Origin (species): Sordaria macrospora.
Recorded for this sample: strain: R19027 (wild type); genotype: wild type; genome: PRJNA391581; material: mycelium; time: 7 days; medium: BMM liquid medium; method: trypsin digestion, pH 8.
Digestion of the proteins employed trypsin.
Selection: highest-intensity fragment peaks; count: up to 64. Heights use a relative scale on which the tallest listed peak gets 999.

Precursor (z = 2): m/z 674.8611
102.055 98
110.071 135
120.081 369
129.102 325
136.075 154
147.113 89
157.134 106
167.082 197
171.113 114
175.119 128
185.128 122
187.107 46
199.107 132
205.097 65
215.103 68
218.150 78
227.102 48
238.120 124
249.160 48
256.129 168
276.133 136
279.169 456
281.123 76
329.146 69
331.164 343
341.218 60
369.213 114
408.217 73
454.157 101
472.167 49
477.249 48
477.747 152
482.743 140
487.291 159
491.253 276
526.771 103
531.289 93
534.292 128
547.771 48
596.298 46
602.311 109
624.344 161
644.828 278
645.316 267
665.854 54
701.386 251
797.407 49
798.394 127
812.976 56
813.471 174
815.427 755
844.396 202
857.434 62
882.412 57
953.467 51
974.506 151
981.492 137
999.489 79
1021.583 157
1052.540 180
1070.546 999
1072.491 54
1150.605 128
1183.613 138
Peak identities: 279.169 [y2] | 534.292 [y5] | 487.291 [b5] | 602.311 [b6] | 701.386 [b7] | 815.427 [b8] | 408.217 [b8++] | 1070.546 [b11] | 1183.613 [b12] | 797.407 [b8-H2O] | 798.394 [b8-NH3] | 981.492 [b10-H2O] | 491.253 [b10-H2O++] | 1052.540 [b11-H2O] | 526.771 [b11-H2O++] | 665.854 [precursor-H2O++] | 157.134 [int(AL-CO)] | 185.128 [int(AL)] | 187.107 [int(VD-CO)] | 215.103 [int(VD)] | 238.120 [int(PSA-H2O)] | 256.129 [int(PSA)] | 329.146 [int(DVN)] | 369.213 [int(PSAL)] | 120.081 [immonium F]
Best match: KTTGVDVNPSALF (99%)
Elemental formula: C60H97N15O20
Explained intensity: 52%
Bond coverage: 6 of 12
From protein: Alpha-1,4 glucan phosphorylase (SMACR_09126, A0A8S8ZGG3)
Protein positions: 603-615
Measured neutral mass: 1347.708 Da